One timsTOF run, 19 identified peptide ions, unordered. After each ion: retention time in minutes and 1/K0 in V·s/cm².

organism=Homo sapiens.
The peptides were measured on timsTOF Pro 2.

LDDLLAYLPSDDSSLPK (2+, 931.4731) RT 91.2 min; 1/K0 = 1.155
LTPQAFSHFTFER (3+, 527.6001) RT 68.1 min; 1/K0 = 0.838
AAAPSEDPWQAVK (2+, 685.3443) RT 56.5 min; 1/K0 = 0.991
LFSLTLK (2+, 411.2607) RT 69.0 min; 1/K0 = 0.796
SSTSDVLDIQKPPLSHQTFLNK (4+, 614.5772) RT 66.6 min; 1/K0 = 0.957
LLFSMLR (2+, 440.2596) RT 76.4 min; 1/K0 = 0.827
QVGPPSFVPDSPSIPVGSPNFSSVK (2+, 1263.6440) RT 85.9 min; 1/K0 = 1.309
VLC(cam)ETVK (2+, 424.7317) RT 56.1 min; 1/K0 = 0.795
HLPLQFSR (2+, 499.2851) RT 48.2 min; 1/K0 = 0.884
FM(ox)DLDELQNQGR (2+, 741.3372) RT 56.5 min; 1/K0 = 1.026
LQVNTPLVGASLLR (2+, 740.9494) RT 81.3 min; 1/K0 = 1.065
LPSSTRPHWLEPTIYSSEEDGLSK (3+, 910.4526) RT 66.6 min; 1/K0 = 1.072
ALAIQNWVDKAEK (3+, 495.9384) RT 63.8 min; 1/K0 = 0.803
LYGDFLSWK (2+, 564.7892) RT 80.1 min; 1/K0 = 0.904
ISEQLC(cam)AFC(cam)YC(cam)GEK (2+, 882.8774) RT 62.3 min; 1/K0 = 1.092
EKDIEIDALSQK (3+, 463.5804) RT 49.8 min; 1/K0 = 0.797
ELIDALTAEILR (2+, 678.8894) RT 97.8 min; 1/K0 = 0.996
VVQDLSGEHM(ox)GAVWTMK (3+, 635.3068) RT 57.5 min; 1/K0 = 0.935
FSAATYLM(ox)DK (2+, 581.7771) RT 56.3 min; 1/K0 = 0.939